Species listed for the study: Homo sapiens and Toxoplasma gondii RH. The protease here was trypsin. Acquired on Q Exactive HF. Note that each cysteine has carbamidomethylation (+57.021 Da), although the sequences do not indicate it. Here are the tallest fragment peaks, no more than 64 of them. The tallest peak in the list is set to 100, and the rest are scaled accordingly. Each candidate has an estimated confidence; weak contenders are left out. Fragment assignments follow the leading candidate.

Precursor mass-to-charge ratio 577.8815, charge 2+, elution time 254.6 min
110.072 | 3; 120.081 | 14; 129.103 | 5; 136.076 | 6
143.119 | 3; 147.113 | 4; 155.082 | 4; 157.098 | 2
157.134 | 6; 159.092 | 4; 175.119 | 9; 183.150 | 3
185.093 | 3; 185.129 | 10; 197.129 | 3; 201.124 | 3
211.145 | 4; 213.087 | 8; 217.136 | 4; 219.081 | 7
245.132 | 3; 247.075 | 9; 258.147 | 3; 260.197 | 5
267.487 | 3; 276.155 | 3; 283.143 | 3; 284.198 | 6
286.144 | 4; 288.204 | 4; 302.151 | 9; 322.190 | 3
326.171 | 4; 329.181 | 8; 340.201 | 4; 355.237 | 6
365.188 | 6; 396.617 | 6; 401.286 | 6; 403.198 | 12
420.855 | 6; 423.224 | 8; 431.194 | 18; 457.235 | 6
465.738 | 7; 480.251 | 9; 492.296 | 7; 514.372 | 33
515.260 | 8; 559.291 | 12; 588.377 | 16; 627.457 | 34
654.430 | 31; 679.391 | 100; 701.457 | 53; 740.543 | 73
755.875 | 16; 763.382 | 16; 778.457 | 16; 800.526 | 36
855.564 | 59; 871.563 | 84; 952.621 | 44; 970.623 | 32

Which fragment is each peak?
147.113 y1 +K
260.197 y2 +L
588.377 y5 +SQL
701.457 y6 +L
800.526 y7 +V
871.563 y8 +A
970.623 y9 +V
185.129 b2 +LA
284.198 b3 +V
355.237 b4 +A
129.103 y1-H2O
952.621 y9-H2O
157.134 a2
329.181 internal LSQ

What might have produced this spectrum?
LAVAVLSQLLK
Assignment confidence: confident
Probable second peptide in the scan: DSPDLLLLLR/2 at m/z 577.84, with y1 175.119, y2 288.204, y3 401.286, y4 514.372, y5 627.457, y6 740.543, y7 855.564